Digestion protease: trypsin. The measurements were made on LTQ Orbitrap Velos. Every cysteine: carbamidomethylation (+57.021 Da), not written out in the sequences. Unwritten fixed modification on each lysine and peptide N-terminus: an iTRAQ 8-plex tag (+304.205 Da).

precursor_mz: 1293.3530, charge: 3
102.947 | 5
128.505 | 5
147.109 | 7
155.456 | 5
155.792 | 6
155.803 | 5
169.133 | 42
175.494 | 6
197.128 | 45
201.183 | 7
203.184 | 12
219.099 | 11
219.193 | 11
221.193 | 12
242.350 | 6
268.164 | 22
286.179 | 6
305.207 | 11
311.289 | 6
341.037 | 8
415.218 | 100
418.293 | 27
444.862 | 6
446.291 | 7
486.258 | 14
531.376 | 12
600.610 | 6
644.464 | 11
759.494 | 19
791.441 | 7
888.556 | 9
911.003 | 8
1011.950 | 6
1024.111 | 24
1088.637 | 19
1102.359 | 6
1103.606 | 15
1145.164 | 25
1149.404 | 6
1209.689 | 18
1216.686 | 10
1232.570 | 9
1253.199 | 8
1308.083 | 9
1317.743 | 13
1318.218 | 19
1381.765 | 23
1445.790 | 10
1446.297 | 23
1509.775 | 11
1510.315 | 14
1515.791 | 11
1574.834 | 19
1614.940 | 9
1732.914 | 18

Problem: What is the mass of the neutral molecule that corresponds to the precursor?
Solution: The neutral mass is 3877.037 Da, from (m/z − 1.00728) × 3.

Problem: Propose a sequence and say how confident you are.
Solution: ILLDESQIEAVVKELESEQQQESGTAPVAE
Posterior probability: 99%
Alternative assignments: none

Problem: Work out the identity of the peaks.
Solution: 219.099 = y2+, 415.218 = y4+, 486.258 = y5+, 418.293 = b1+, 531.376 = b2+, 644.464 = b3+, 759.494 = b4+, 1103.606 = b7+, 1216.686 = b8+, 1614.940 = b12+, 1024.111 = b13++, 1088.637 = b14++, 1145.164 = b15++, 1209.689 = b16++, 1253.199 = b17++, 1317.743 = b18++, 1381.765 = b19++, 1445.790 = b20++, 169.133 = internal PV-CO, 197.128 = internal PV, 268.164 = internal APV, 1446.297 = b20++ 13C

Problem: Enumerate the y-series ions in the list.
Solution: y2, y4 and y5.